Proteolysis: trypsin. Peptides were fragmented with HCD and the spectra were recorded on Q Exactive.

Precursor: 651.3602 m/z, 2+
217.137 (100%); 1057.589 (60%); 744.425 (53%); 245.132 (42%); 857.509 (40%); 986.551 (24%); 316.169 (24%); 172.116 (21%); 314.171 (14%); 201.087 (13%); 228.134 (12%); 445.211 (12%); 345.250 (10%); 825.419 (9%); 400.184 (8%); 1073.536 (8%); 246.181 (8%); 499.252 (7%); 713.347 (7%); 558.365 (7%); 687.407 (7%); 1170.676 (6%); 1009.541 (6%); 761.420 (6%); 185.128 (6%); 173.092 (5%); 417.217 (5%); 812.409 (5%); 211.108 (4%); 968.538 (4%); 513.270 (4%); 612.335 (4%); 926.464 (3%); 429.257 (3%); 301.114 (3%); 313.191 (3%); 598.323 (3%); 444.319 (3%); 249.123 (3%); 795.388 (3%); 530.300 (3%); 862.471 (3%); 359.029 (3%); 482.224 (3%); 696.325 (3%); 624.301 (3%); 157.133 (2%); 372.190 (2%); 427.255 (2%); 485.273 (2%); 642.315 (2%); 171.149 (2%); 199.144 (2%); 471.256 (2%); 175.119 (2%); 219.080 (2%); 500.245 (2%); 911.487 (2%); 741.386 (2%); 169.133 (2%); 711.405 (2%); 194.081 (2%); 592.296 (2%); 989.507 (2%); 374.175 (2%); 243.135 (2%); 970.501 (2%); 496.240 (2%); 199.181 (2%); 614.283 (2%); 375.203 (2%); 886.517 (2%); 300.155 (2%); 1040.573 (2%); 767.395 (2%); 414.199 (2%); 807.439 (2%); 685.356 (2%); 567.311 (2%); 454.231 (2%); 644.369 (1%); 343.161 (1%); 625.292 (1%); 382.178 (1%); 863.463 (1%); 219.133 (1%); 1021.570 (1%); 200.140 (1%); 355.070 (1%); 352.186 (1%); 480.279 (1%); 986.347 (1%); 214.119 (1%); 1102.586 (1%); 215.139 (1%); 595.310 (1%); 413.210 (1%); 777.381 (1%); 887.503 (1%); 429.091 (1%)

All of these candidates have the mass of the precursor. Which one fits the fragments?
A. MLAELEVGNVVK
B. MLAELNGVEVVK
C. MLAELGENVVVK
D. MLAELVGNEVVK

C
Series b and y, matched ions: 11 for A, 11 for B, 14 for C and 11 for D.

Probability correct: 0.99
Fragment annotation:
ion	m/z
y2	246.181
y3	345.250
y4	444.319
y5	558.365
y6	687.407
y7	744.425
y8	857.509
y8^2	429.257
y9	986.551
y10	1057.589
y11	1170.676
b2	245.132
b3	316.169
b4	445.211
y9-H2O	968.538
a2	217.137
a4	417.217
int. LA-CO	157.133
int. VV-CO	171.149
int. AE-CO	173.092
int. LA	185.128
int. VV	199.144
int. AE	201.087
int. NV	214.119
int. EL-CO	215.139
int. EL	243.135
int. ELG	300.155
int. GEN	301.114
int. LAE	314.171
int. ENV	343.161
int. GENV	400.184
int. LGEN	414.199
int. LAEL	427.255